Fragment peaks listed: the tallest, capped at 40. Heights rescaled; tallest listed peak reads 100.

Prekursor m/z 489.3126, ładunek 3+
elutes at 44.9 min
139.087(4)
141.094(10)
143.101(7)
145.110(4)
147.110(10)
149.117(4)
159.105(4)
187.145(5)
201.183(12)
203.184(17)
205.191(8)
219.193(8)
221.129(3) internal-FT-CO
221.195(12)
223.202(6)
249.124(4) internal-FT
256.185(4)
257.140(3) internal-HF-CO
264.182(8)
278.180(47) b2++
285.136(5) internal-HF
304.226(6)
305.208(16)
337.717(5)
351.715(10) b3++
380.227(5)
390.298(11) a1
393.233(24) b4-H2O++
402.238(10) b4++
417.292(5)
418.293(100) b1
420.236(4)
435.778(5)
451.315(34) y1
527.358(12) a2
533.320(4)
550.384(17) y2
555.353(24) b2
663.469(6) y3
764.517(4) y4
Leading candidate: [iTRAQ8plex]-LHFTLVK[iTRAQ8plex]
ID confidence: high, 99%
Monoisotopic mass: 1464.9278 Da
Matched intensity: 65%
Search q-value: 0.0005
Neutral mass: 1464.916 Da
Termini: one end was not made by the enzyme

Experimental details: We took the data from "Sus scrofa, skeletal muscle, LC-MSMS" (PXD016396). Sample from Sus scrofa domesticus. Recorded for this sample: run type: fraction series; strain: Duroc x Landrace x Large White crossbred; material: longissimus dorsi skeletal muscle; multiplexed diets: control (1.31% lysine), lysine deficiency (0.83% lysine), lysine rescue, pooled reference; fraction: 10. Digestion protease: trypsin. Run on Orbitrap Fusion, fragmented with HCD.